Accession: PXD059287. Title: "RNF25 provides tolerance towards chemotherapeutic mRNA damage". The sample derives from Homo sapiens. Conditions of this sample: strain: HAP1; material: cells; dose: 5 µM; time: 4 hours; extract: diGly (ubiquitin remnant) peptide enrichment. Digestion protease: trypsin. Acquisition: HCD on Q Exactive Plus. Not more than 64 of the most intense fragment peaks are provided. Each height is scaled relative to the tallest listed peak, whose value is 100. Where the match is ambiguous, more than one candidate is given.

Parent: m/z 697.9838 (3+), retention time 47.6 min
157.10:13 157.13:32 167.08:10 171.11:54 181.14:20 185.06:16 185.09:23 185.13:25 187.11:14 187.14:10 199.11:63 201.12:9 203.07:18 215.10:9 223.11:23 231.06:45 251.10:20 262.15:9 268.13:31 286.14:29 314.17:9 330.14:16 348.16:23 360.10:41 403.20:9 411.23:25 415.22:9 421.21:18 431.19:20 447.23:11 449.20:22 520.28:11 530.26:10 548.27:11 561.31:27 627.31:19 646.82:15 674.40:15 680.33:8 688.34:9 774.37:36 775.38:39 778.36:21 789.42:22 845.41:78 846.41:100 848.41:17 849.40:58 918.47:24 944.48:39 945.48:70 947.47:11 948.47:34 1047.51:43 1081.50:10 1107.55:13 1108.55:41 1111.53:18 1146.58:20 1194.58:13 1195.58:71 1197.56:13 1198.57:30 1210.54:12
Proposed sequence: DDEVDVDGTVEEDLGK[GG]SR
Est. probability: 0.99
Modifications: a diglycine remnant of ubiquitin on K16
Chemical formula: C83H134N24O39
Precursor error: +2.7 ppm
Bonds covered: 9 of 17
Protein: Endoplasmin (HSP90B1, P14625)
Taxon: Homo sapiens
Residues the ladder does not order: V4-T9, G15-K16, S17-R18
Annotated peaks: b2 231.06, y8 1047.51, b3 360.10, y4 561.31, y7 918.47, y6 789.42, y9 1146.58, a2 203.07, y5 674.40, y2 262.15